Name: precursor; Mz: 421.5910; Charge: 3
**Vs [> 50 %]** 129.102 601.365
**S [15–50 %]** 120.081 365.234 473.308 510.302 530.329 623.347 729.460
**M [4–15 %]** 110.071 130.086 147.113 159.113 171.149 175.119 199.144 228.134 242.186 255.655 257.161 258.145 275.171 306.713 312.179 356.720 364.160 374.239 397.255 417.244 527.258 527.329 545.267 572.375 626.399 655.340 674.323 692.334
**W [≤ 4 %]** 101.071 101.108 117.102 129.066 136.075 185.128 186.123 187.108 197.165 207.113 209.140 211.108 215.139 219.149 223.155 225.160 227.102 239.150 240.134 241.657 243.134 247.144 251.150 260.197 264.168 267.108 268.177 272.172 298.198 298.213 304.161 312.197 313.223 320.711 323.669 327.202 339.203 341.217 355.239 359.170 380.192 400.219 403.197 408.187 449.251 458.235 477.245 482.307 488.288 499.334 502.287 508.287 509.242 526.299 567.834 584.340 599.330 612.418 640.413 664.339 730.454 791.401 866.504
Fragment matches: y1 = 147.11, y2 = 260.20, y3 = 397.26, y4 = 526.30, y5 = 623.35, y5^2+ = 312.18, y9^2+ = 567.83, b4 = 527.33, b4^2+ = 264.17, b5 = 640.41, b5^2+ = 320.71, b7 = 866.50, b8^2+ = 502.29, y1-H2O = 129.10, y1-NH3 = 130.09, y2-H2O = 242.19, y4-H2O = 508.29, b2-NH3 = 268.18, b4-NH3 = 510.30, b4-NH3^2+ = 255.66, b5-NH3^2+ = 312.20, a1 = 101.11, a4 = 499.33, a5 = 612.42, H immonium = 110.07
Sequences that fit: {"KRLELPEHLK": "99%"}
PTMs: none
Matched intensity: 33%
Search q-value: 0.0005
From protein: Riboflavin kinase (RFK, Q969G6)
Location: 128-137
Organism: Homo sapiens
Stretches of unproven order: R2-E4
Looks chimeric with: GKGASGSFVVVQK/3 at m/z 421.91, with b2 = 186.12, y2 = 275.17, y3 = 374.24, b6 = 458.24, y4 = 473.31, b7 = 545.27, y5 = 572.38, b8 = 692.33, b9 = 791.40

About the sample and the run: This one is from Homo sapiens. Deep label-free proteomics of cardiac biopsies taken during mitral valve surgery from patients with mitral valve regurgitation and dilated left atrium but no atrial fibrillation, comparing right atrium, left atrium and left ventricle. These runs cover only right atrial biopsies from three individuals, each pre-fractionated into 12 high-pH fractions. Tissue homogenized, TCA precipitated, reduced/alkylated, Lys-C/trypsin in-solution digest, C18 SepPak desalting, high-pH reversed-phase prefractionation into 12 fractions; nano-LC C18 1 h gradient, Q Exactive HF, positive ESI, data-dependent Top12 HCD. Experimental condition: material: right atrium biopsy; clinical group: mitral valve regurgitation; fraction: 1. Proteins were cut into peptides with trypsin. Fragmentation used: HCD.